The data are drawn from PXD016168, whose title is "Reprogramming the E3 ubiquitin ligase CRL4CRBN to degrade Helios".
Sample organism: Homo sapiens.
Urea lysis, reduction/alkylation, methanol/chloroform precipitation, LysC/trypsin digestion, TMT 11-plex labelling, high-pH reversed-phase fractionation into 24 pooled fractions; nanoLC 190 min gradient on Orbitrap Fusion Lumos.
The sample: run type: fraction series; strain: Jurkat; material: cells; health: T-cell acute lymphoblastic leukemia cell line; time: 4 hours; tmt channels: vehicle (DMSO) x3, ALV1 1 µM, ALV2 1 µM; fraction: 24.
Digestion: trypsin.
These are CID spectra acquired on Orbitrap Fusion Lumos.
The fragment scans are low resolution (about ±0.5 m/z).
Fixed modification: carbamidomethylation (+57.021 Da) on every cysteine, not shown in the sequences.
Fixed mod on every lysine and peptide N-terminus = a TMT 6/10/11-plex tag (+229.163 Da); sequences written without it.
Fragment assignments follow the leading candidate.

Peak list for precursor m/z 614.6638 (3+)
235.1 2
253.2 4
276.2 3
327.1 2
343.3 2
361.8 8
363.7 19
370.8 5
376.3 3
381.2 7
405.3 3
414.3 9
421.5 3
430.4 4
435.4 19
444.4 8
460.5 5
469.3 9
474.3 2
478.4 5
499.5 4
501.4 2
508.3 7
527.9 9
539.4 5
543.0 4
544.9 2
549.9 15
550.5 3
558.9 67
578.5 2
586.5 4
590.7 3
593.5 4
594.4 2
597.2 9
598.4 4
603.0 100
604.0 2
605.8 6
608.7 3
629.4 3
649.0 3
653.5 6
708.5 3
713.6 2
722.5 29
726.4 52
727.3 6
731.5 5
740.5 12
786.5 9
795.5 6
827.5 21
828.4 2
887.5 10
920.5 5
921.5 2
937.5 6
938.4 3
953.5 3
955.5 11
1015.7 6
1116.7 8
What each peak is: 253.2 = y2; 381.2 = y3; 629.4 = y5; 726.4 = y6; 363.7 = y6^2+; 827.5 = y7; 414.3 = y7^2+; 955.5 = y8; 478.4 = y8^2+; 343.3 = b1; 539.4 = b3; 653.5 = b4; 740.5 = b5; 887.5 = b6; 1015.7 = b7; 508.3 = b7^2+; 1116.7 = b8; 558.9 = b8^2+; 731.5 = b11^2+; 795.5 = b12^2+; 235.1 = y2-H2O; 708.5 = y6-H2O; 937.5 = y8-H2O; 469.3 = y8-H2O^2+; 549.9 = b8-H2O^2+; 786.5 = b12-H2O^2+; 722.5 = b5-H2O or b11-H2O^2+; 727.3 = y6 isotope; 828.4 = y7 isotope
Putative peptide: LPVNSFQTPTFQPH
How sure: high, 99%
Molecular formula: C83[13C]4H129N20[15N]O23; Monoisotopic mass: 1840.9675 Da; Error: +1.1 ppm; Intensity explained: 59%; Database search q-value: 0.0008; Protein: Rho GTPase-activating protein 35 (ARHGAP35, Q9NRY4); Residues: 646-659; Taxon: Homo sapiens; Termini: one end was not made by the enzyme